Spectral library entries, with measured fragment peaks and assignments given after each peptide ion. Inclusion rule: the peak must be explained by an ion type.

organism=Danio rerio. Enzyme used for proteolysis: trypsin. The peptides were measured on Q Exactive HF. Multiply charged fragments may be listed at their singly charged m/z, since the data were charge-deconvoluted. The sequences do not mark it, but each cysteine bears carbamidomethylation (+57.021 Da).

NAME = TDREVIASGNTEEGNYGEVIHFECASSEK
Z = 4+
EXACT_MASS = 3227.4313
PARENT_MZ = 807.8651
peak_mz;Rel. Int.;annotation
231.097;0.042;internal TE
601.296;0.216;b5
681.294;0.042;y6
686.385;0.054;a6
714.381;0.579;b6
785.416;0.568;b7
810.335;0.142;y7
854.431;0.047;b8-H2O
872.449;0.287;b8
929.473;0.338;b9
957.405;0.306;y8
1042.953;0.130;y18++
1094.458;0.616;y9
1126.550;0.169;b11-H2O
1144.561;0.244;b11
1207.548;0.259;y10
1255.586;0.093;b12-H2O
1306.611;0.056;y11
1492.668;0.362;y13
1655.737;0.314;y14
1769.778;0.108;y15
1826.805;1.000;y16
1937.821;0.440;y17-H2O
1955.845;0.770;y17
2067.869;0.129;y18-NH3
2185.947;0.117;y19
Match probability: 99%

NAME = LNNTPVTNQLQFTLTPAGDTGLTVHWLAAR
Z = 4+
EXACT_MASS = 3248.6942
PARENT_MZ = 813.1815
peak_mz;Rel. Int.;annotation
228.135;0.068;b2
242.150;0.032;internal QL
276.134;0.027;internal QF
341.147;0.049;internal PAGD
430.278;0.033;y4
443.226;0.110;b4
522.276;0.038;y15+++
616.358;0.061;y5
639.345;0.061;b6
722.379;0.045;b7-H2O
753.416;0.175;y6
852.482;0.028;y7
935.507;0.027;y8-H2O
940.504;0.040;y18++
953.543;0.084;y8
982.487;0.044;b9
1123.641;0.060;y10
1223.625;0.031;b11
1224.670;0.108;y11
1396.733;0.097;y13
1467.764;0.096;y14
1564.829;1.000;y15
1665.875;0.366;y16
1778.945;0.041;y17
Match probability: 99%

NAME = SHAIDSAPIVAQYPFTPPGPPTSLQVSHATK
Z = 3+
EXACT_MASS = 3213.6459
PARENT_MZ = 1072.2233
peak_mz;Rel. Int.;annotation
225.098;0.043;b2
245.129;0.027;internal PF
296.135;0.048;b3
299.170;0.025;internal VAQ
328.167;0.023;internal PFT-H2O
346.177;0.033;internal PFT
496.267;0.026;b10++
496.766;0.029;b10++ isotope
524.244;0.010;b5
543.290;0.023;y5
664.306;0.056;b7-H2O
672.369;0.010;internal PIVAQY
677.346;0.012;b13++
682.316;0.070;b7
809.438;0.021;y16++
892.446;0.067;b9
931.477;0.039;y18++
975.487;0.011;b19++
991.524;0.057;b10
1062.561;0.023;b11
1190.606;0.069;b12
1265.679;0.040;y12
1322.693;0.066;y13
1353.682;0.173;b13
1419.771;0.055;y14
1498.806;0.039;y15-H2O
1516.813;1.000;y15
1680.830;0.035;b16-H2O
1698.844;0.019;b16
1861.965;0.049;y18
Match probability: 99%

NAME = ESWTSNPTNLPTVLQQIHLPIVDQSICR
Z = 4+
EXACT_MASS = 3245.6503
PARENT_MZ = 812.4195
peak_mz;Rel. Int.;annotation
228.135;0.032;internal NL
295.140;0.036;internal NPT-H2O
313.151;0.065;internal NPT
385.151;0.035;b3-H2O
426.236;0.041;internal PTNL
486.202;0.061;b4-H2O
535.268;0.038;y4
544.287;0.030;y9++
663.321;0.141;y5
667.379;0.031;internal PTVLQQ
687.272;0.067;b6-H2O
705.284;0.027;b6
706.390;0.044;y18+++
778.349;0.124;y6
845.440;0.040;y14-NH3++
877.416;0.059;y7
960.025;0.025;y16++
990.505;0.055;y8
1017.429;0.028;b9
1087.557;0.620;y9
1112.501;0.029;b10-H2O
1130.514;0.025;b10
1200.646;0.072;y10
1337.708;0.082;y11
1450.759;0.043;y12
1819.986;0.135;y15
2020.100;0.073;y17
2099.144;0.155;y18-H2O
2117.156;1.000;y18
2344.292;0.059;y20
Match probability: 99%